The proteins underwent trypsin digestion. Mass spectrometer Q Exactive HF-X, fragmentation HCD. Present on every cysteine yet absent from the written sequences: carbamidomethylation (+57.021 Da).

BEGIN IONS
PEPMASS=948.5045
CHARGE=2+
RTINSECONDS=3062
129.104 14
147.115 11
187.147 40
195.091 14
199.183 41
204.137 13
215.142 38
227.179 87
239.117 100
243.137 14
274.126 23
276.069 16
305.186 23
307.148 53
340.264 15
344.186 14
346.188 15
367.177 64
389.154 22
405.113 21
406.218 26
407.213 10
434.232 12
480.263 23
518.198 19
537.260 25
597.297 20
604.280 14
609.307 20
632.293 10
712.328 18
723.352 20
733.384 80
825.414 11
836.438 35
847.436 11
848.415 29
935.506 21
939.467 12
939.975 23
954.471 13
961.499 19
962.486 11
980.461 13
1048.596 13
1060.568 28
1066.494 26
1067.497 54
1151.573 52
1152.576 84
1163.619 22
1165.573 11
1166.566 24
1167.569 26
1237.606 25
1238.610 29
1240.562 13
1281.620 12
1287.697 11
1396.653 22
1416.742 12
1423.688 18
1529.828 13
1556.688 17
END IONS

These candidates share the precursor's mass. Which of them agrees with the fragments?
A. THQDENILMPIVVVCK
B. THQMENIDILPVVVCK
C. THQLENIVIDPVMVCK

THQLENIVIDPVMVCK, choice C. Matched ions (b and y): 6 for A, 6 for B and 20 for C.

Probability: 0.99
Fragment matches: 129.104 y1-H2O, 147.115 y1, 239.117 b2, 243.137 int. LE, 307.148 y2, 367.177 b3, 406.218 y3, 480.263 b4, 537.260 y4, 609.307 b5, 723.352 b6, 733.384 y6, 836.438 b7, 848.415 y7, 935.506 b8, 961.499 y8, 1048.596 b9, 1060.568 y9, 1163.619 b10, 1287.697 y11, 1416.742 y12, 1529.828 y13
Probable second peptide in the scan: TLEEGQAVSFEVEEGNR [z=2] - 215.142 b2, 344.186 b3, 346.188 y3, 604.280 y5, 1066.494 y9